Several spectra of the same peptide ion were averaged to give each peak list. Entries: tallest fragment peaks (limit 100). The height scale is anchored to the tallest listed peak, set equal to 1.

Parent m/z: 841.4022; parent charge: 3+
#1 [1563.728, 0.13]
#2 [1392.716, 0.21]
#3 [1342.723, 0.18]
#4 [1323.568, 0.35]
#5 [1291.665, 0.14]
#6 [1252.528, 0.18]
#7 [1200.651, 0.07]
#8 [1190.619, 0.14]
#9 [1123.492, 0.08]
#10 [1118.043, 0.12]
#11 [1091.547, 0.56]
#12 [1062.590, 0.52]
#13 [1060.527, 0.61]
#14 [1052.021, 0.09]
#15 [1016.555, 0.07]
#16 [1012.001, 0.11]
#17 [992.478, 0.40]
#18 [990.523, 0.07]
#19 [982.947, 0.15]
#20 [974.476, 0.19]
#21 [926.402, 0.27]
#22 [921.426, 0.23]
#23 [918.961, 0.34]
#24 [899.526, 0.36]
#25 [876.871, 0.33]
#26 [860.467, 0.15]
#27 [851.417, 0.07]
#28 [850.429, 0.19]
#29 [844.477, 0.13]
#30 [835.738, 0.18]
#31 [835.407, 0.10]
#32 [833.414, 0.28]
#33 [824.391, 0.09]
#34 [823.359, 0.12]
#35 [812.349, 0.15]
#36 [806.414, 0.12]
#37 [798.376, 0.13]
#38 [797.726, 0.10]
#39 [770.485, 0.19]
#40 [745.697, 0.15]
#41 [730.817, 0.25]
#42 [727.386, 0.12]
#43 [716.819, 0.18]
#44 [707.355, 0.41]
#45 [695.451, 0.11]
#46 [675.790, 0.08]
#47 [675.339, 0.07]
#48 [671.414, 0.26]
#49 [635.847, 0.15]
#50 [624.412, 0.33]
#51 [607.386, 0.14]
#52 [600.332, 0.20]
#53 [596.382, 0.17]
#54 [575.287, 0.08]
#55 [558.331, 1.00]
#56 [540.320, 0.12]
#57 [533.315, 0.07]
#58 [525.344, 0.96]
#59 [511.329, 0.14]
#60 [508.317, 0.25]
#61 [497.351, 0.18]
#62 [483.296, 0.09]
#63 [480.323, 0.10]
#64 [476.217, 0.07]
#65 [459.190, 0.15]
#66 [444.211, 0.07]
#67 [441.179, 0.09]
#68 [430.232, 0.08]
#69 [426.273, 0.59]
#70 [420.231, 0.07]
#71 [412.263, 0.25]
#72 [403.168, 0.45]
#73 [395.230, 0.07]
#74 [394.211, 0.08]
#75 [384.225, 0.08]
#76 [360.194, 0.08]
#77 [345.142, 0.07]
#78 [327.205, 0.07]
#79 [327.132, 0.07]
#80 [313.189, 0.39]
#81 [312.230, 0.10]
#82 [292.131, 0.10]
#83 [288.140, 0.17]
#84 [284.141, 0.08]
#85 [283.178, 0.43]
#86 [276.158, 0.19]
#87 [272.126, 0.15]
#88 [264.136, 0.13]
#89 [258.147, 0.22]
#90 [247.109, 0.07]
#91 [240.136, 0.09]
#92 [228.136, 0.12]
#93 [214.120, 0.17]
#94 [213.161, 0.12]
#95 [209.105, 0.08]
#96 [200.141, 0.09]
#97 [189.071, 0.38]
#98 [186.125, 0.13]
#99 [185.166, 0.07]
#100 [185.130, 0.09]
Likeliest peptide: MGVDPWHNWEAHYEVLPGKEK
Conf.: near certain
Mods: none; Theoretical neutral mass: 2521.1849 Da; Bonds covered: 16 of 20; Species: Escherichia coli; Stretches of unproven order: N8-W9, P17-K19, E20-K21
Annotated peaks: [(558.33, "y5"), (1060.53, "y17^2+"), (1062.59, "y9"), (403.17, "b4"), (283.18, "PGK internal"), (189.07, "b2"), (899.53, "y8"), (1323.57, "b11"), (918.96, "y15^2+"), (876.87, "b14^2+"), (926.40, "b15^2+"), (671.41, "y6"), (730.82, "b12^2+"), (258.15, "y2-H2O"), (600.33, "y10^2+"), (850.43, "y14^2+"), (276.16, "y2"), (770.49, "y7"), (835.74, "parent-NH3^3+"), (1252.53, "b10"), (288.14, "b3"), (982.95, "b16^2+"), (745.70, "y18^3+"), (272.13, "GVD internal"), (635.85, "y11^2+"), (812.35, "b13^2+"), (186.13, "GK internal"), (1118.04, "y18^2+"), (213.16, "VL internal"), (823.36, "b7"), (540.32, "y5-H2O"), (1012.00, "y16^2+"), (835.41, "parent-H2O^3+"), (797.73, "y20^3+"), (1052.02, "y17-NH3^2+"), (209.11, "AH internal"), (284.14, "PW internal"), (1123.49, "b9"), (185.17, "VL-CO internal"), (327.21, "y6-H2O^2+")]

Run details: The sample was obtained from Escherichia coli. The peptide ions were fragmented by HCD.